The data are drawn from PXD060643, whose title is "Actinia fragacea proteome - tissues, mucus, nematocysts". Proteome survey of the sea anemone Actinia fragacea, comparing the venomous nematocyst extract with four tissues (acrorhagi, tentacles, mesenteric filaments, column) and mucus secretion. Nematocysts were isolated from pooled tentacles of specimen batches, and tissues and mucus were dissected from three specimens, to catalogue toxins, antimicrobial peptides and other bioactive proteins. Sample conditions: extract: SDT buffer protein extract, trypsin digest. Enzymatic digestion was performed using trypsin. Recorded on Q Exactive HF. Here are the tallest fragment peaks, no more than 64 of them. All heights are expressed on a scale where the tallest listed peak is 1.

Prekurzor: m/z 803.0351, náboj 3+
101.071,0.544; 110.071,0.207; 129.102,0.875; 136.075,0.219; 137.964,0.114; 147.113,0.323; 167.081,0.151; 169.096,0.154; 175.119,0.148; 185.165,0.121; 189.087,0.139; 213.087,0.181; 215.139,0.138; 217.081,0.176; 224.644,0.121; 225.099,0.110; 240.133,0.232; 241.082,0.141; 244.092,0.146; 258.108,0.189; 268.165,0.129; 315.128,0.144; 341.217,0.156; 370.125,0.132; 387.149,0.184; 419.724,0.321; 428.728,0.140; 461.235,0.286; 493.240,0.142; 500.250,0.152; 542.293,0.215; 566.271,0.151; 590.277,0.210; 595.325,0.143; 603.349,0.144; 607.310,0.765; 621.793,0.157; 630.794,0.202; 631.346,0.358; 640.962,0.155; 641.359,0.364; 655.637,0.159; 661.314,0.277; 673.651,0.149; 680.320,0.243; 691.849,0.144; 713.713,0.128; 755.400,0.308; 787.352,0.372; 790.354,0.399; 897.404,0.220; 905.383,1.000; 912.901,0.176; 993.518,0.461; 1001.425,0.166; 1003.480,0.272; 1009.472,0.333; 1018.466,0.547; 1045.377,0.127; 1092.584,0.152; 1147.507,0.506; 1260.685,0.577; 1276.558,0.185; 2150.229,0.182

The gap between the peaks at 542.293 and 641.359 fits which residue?
Between the peaks lies a gap of 99.066, matching valine (V), for which the residue mass is 99.068.

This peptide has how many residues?
Its length is 21 residues.

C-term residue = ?
K = lysine.

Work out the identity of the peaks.
147.113: y1, 461.235: y4, 590.277: y5, 661.314: y6, 790.354: y7, 905.383: y8, 1018.466: y9, 1147.507: y10, 1276.558: y11, 542.293: b5, 641.359: b6, 755.400: b7, 428.728: b8(2+), 1003.480: b9, 566.271: b10(2+), 630.794: b11(2+), 129.102: y1-H2O, 419.724: b8-H2O(2+), 493.240: b9-H2O(2+), 621.793: b11-H2O(2+), 315.128: int(AEN), 387.149: int(QEE), 101.071: Imm-Q

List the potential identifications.
#1 KLDGQVNTM(+15.99)QEELDEAENEAK (confidence 99%)

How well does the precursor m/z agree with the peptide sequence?
Theoretical m/z 803.0358; mass error -0.9 ppm.

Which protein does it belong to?
Myosin heavy chain, striated muscle-like isoform X1 (LOC116299520, A0A6P8IE54, Actinia tenebrosa), residues 1719 to 1739.